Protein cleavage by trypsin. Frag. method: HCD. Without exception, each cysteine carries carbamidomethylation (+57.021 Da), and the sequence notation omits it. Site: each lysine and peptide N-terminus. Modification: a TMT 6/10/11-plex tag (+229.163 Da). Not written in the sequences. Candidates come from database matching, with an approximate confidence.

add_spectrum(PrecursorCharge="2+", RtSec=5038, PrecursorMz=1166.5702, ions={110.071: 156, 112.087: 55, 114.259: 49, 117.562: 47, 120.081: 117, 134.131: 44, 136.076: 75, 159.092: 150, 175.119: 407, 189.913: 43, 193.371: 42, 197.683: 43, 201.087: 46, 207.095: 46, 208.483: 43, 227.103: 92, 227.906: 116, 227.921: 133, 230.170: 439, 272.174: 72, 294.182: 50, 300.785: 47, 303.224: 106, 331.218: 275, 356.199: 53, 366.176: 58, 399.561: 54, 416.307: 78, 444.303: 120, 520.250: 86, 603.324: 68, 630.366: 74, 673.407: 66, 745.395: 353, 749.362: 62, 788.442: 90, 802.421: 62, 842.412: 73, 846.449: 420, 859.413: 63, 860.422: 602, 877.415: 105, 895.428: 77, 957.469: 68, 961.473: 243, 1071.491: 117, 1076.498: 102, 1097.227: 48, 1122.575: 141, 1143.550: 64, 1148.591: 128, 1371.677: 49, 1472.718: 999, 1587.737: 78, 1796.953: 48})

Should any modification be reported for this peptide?
None to report.

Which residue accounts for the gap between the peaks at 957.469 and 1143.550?
Here the gap is 186.081, a match for tryptophan (W) with its residue mass of 186.079.

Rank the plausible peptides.
TLGEDDPWLDDTAAWIER (confidence 0.99)

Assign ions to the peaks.
175.119 y1, 603.324 y4, 846.449 y7, 961.473 y8, 1076.498 y9, 1472.718 y12, 331.218 b1, 444.303 b2, 630.366 b4, 745.395 b5, 860.422 b6, 957.469 b7, 1143.550 b8, 1371.677 b10, 1587.737 b12, 842.412 b6-H2O, 303.224 a1, 416.307 a2, 112.087 imm(R-NH3), 159.092 imm(W), 230.170 cleaved tag

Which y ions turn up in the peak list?
y1, y4, y7, y8, y9 and y12.

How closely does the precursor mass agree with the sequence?
Since the calculated m/z is 1166.5684, the error works out to +1.6 ppm.

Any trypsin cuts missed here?
No.

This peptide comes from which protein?
U4/U6.U5 tri-snRNP-associated protein 1 (SART1, O43290), residues 189 to 206.